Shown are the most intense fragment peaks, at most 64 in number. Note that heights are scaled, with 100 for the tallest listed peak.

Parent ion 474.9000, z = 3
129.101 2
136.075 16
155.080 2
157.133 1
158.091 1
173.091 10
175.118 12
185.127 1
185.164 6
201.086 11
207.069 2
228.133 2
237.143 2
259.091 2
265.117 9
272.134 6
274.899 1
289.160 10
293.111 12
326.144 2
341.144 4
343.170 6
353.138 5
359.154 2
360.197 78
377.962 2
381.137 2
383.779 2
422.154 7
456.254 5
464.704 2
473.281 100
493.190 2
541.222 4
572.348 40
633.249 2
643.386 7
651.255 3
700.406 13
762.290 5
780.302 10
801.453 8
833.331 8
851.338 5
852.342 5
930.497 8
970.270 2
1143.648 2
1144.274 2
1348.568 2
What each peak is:
175.118	y1
289.160	y2
360.197	y3
473.281	y4
237.143	y4(2+)
572.348	y5
643.386	y6
700.406	y7
801.453	y8
930.497	y9
201.086	b2
493.190	b4
780.302	b7
851.338	b8
158.091	y1-17
272.134	y2-17
343.170	y3-17
456.254	y4-17
762.290	b7-18
833.331	b8-18
173.091	a2
157.133	int(IA-28)
185.127	int(IA)
228.133	int(GAV)
259.091	int(EE)
265.117	int(EY-28)
293.111	int(EY)
359.154	int(ETGA)
422.154	int(EYE)
136.075	imm. Y
852.342	b8 isotope
Hits:
  AEYEETGAVIANR (0.99)
Modifications: none
Matched intensity: 89%
Cleavages seen: 10 of 12
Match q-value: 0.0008
Source protein: Actin (SS50377_15845, V6LIA4)
Location: 361-373
Organism: Spironucleus salmonicida
Measured neutral mass: 1421.678 Da

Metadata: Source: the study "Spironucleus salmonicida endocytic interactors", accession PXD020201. Sampled organism(s): Spironucleus salmonicida. The sample: extract: native anti-HA co-immunoprecipitation eluate. Proteolysis: trypsin. Recorded on Orbitrap Fusion Lumos.